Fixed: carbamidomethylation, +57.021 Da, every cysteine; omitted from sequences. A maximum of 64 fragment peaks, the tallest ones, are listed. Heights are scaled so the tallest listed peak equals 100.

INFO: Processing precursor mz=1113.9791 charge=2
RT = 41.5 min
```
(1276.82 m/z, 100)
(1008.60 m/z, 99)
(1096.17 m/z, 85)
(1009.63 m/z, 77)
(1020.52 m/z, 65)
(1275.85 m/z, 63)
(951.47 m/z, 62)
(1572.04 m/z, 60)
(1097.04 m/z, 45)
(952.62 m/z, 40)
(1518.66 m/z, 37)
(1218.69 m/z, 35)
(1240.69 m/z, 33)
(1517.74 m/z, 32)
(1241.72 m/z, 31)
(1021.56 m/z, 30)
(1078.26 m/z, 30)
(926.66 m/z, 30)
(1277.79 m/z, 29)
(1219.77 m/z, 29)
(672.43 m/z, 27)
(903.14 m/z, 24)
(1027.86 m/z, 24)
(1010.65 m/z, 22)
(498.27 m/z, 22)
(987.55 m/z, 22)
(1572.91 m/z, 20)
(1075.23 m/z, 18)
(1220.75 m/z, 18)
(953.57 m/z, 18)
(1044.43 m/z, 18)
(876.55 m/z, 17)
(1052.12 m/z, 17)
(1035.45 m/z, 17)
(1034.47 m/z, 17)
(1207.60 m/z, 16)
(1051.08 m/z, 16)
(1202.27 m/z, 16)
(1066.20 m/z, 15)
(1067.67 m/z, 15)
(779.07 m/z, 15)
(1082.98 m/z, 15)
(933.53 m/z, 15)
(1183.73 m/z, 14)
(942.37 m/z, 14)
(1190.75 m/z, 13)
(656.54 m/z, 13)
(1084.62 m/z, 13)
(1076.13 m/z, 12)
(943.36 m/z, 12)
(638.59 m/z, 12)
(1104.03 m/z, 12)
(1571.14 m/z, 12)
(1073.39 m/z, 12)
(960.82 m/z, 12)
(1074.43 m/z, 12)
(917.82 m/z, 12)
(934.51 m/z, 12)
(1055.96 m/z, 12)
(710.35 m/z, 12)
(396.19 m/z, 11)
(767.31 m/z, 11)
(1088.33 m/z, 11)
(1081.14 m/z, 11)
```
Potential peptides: {"(ac)-LGYGGGYGGYGYGSGFGGYGYR": "tentative, 40%"}
Peak labels: y_6 = 672.43 | y_8 +GF = 876.55 | y_10 +GS = 1020.52 | y_11 +Y = 1183.73 | y_12 +G = 1240.69 | y_15 +GGY = 1517.74 | y_19^2 = 926.66 | b_7 = 710.35 | b_8 +G = 767.31 | b_10 +GY = 987.55 | b_11 +G = 1044.43 | b_12 +Y = 1207.60 | y_10 isotope = 1021.56 | y_12 isotope = 1241.72 | y_15 isotope = 1518.66

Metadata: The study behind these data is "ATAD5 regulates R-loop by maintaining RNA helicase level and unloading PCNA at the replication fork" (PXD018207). The sample analysed here came from Homo sapiens. Experimental condition: strain: HEK293T; material: nuclear extract; extract: Strep-Tactin pull-down. The digest was prepared with trypsin. Instrument: Orbitrap Fusion Lumos (fragmentation by CID). Fragment tolerance: 0.5 m/z.